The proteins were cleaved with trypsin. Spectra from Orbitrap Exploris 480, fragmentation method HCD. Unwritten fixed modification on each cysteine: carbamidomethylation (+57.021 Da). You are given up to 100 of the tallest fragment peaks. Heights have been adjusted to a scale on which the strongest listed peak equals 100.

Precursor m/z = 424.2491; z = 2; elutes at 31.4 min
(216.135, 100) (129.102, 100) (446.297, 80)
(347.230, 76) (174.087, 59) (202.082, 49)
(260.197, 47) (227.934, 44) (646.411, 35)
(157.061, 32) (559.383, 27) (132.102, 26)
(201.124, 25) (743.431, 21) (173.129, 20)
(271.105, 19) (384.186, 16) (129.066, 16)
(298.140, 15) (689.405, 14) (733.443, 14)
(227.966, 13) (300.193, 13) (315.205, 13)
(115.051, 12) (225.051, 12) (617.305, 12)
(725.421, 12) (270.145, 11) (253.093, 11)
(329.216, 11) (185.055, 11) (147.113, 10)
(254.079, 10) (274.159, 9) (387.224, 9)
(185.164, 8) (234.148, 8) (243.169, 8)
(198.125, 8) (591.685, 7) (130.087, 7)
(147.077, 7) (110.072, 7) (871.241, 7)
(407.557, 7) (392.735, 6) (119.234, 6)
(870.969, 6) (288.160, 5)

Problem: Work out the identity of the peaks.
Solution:
132.10  y(1)
173.13  SL-28 internal
174.09  a(2)
185.06  b(2)-17
198.13  SK-18 internal
201.12  SL internal
202.08  b(2)
216.14  SK internal
243.17  y(2)-17
260.20  y(2)
271.11  b(3)-18
300.19  SLV internal
315.21  VSK internal
329.22  y(3)-18
347.23  y(3)
384.19  b(4)-18
387.22  SSLV internal
446.30  y(4)
559.38  y(5)
646.41  y(6)
733.44  y(7)

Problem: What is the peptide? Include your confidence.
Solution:
* NSSLVSKI (99%)

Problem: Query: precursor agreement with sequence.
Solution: We calculate m/z 424.2478, so the error is +3.0 ppm.

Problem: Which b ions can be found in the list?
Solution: b2.